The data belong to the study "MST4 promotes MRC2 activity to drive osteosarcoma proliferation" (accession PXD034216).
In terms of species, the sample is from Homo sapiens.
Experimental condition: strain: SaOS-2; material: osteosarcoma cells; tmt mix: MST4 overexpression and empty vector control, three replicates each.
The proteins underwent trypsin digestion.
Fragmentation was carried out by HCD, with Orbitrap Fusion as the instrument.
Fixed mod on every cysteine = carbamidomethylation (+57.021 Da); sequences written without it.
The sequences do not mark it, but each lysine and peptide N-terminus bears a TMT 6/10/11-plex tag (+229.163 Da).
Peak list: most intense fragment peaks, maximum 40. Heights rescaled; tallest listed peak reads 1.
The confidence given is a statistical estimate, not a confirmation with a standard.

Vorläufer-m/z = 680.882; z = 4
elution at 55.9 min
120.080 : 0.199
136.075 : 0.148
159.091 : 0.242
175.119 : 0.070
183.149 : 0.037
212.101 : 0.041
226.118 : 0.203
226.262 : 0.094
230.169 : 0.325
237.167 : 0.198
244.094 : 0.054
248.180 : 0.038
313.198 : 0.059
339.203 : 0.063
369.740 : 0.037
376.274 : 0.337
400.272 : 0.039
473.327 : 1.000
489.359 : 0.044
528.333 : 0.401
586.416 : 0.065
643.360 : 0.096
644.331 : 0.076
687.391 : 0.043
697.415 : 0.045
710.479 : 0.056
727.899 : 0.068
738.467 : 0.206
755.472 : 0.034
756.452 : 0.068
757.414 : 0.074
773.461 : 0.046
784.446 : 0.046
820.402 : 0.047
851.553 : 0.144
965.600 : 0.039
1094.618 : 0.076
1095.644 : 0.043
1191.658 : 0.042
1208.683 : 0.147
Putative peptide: LGQPLLNENPQLSEGWEIPK (prob. 90%)
Modified residues: only the fixed ones
Monoisotopic mass: 2719.4951 Da
Intensity explained: 71%
Cleavages seen: 9 of 19
Organism: Homo sapiens
Order not shown by the fragments: L1-G2, P4-L5, E8-N9, P10-E17
Peak assignments:
376.274 → y1
473.327 → y2
237.167 → y2 2+
586.416 → y3
400.272 → b2
528.333 → b3
738.467 → b5
851.553 → b6
965.600 → b7
1208.683 → b9
1191.658 → b9-NH3
710.479 → a5
212.101 → int(NP)
226.118 → int(QP)
244.094 → int(NE)
339.203 → int(QPL)
159.091 → imm(W)
230.169 → tag ion